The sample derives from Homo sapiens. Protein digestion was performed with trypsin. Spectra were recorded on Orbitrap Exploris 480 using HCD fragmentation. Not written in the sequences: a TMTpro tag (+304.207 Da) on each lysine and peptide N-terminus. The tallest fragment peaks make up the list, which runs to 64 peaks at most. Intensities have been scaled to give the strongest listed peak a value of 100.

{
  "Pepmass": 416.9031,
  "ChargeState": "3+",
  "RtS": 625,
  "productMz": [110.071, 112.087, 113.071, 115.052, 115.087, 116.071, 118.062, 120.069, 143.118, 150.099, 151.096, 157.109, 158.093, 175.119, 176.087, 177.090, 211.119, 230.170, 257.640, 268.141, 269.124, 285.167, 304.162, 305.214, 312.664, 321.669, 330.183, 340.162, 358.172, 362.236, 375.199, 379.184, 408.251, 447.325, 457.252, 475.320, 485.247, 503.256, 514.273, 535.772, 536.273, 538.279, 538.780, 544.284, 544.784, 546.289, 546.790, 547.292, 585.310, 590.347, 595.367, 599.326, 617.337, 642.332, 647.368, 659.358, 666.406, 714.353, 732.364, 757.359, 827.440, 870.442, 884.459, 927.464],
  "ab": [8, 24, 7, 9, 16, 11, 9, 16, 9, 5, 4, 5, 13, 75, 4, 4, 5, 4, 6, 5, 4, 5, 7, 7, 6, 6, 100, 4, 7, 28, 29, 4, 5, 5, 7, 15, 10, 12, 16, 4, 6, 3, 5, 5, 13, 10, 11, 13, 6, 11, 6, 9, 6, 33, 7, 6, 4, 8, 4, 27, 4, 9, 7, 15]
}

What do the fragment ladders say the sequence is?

In neutral form, the 3+ precursor at m/z 416.9031 has a mass of 1247.687 Da.

y series, C-terminal residue first, counted from water plus a proton (19.018):
y1 175.119: +156.101 = R
y2 304.162: +129.043 = E
y3 375.199: +71.037 = A
y? 659.358: +284.159 = a gap consistent with Q + R
The gap from the last y ion to the whole peptide (MH+) is 589.34, which corresponds to a gap consistent with E + R, or V + W, after taking off the terminal +304.21

Beginning at a proton (1.007), read the b ions from the N-terminus:
b1 362.236: +361.229 = G with the terminal +304.21
b2 475.320: +113.084 = L/I
b3 590.347: +115.027 = D
b4 647.368: +57.021 = G

Joining the ladders at b 647.368 and y 375.199: 227.14 = a gap consistent with A + R, or L/I + N, or Q + V

What the steps support is GLDG[227.14]AER; they leave the rest open. L is written for L/I.

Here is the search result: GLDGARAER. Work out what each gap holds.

227.14: AR, 227.138 by calculation
Whole peptide: calculated 1247.691 Da, measured 1247.687.

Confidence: 99%
Fragment ions: immonium R-17 112.087, y1-18 157.109, y1-17 158.093, y1 175.119, y4-17(2+) 257.640, int GAR 285.167, y2 304.162, intact tag 305.214, y6-17(2+) 321.669, y6(2+) 330.183, y3-17 358.172, b1 362.236, y3 375.199, y7-17(2+) 379.184, a2 447.325, b2 475.320, y4-17 514.273, y5-17 585.310, b3 590.347, y6-17 642.332, b4 647.368, y6 659.358, y7-17 757.359, y8-17 870.442